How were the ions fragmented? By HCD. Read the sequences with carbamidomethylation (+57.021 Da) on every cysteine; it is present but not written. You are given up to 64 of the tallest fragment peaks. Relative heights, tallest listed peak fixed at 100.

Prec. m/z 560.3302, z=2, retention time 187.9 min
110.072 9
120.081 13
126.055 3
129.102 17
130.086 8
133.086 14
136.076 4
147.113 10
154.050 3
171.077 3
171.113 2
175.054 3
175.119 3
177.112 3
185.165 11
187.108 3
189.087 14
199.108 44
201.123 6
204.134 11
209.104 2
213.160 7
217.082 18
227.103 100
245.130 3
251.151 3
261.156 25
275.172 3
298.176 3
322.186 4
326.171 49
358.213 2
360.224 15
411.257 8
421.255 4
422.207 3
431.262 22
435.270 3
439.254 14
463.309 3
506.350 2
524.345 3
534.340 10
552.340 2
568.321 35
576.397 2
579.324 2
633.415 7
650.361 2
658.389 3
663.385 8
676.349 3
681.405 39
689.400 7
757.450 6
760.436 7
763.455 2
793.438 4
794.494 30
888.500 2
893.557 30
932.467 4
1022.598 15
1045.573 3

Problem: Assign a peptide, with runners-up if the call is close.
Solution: PEVILHAVGGK
Confidence: 99%

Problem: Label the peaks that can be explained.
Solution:
110.072  Imm-H
129.102  y(1)-H2O
130.086  y(1)-NH3
147.113  y(1)
171.113  int(AV)
185.165  int(VI-CO)
187.108  y(2)-NH3
199.108  a(2)
204.134  y(2)
209.104  int(HA)
213.160  int(VI)
227.103  b(2)
251.151  int(LH)
261.156  y(3)
298.176  a(3)
322.186  int(LHA)
326.171  b(3)
360.224  y(4)
411.257  a(4)
421.255  b(8)-H2O++
431.262  y(5)
435.270  int(ILHA)
439.254  b(4)
524.345  a(5)
552.340  b(5)
568.321  y(6)
681.405  y(7)
689.400  b(6)
760.436  b(7)
794.494  y(8)
893.557  y(9)
1022.598  y(10)

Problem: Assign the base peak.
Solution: Assignment for m/z 227.103: b(2), i.e. the first 2 residues (PE), charge 1+.

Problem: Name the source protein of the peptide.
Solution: 3'(2'),5'-bisphosphate nucleotidase 1 (BPNT1, O95861), residues 251 to 261.

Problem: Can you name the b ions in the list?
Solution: b2, b3, b4, b5, b6 and b7.